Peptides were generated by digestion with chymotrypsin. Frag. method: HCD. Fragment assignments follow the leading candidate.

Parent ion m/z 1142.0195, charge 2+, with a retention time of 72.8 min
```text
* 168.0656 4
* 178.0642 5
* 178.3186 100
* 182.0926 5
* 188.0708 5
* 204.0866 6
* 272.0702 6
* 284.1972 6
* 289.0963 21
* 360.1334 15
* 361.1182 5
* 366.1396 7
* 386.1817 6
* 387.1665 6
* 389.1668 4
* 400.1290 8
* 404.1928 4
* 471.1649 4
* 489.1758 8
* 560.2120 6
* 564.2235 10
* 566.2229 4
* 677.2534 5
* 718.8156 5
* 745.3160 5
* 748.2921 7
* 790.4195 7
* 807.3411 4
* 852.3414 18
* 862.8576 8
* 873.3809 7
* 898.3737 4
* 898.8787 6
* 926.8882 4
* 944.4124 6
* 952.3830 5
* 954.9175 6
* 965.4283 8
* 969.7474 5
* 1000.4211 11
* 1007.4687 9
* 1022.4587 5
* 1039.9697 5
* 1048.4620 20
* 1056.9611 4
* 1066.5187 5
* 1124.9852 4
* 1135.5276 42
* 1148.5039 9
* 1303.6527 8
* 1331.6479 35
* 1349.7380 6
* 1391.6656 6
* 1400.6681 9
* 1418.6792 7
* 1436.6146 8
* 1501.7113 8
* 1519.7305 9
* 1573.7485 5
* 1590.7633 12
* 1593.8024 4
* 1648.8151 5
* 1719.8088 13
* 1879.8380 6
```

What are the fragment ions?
{"b3": 284.1972, "internal C(+57.02)Q": 289.0963, "internal C(+57.02)QA": 360.1334, "internal AEC(+57.02)": 361.1182, "y3-H2O": 386.1817, "y3-NH3": 387.1665, "internal STAE": 389.1668, "y3": 404.1928, "internal AEC(+57.02)Q": 489.1758, "y4": 564.2235, "b8": 790.4195, "y8": 952.3830, "y18++": 1000.4211, "b10": 1007.4687, "b20++": 1039.9697, "y19++": 1056.9611, "b11": 1135.5276, "y10": 1148.5039, "a13": 1303.6527, "b13": 1331.6479, "b14-H2O": 1400.6681, "b14": 1418.6792, "b15-H2O": 1501.7113, "b15": 1519.7305, "b16-NH3": 1573.7485, "b16": 1590.7633, "b17": 1719.8088, "b18": 1879.8380}

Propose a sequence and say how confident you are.
  GLLPSGQHGC(+57.02)QPVSTAEC(+57.02)QAW, 99%

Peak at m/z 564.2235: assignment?
The peak at m/z 564.2235 is assigned to y4, which represents the last 4 residues (CQAW), charge 1+.

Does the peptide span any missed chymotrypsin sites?
The count is 1, after L2.

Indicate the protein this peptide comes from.
IgGFc-binding protein (FCGBP, Q9Y6R7), residues 2055 to 2075.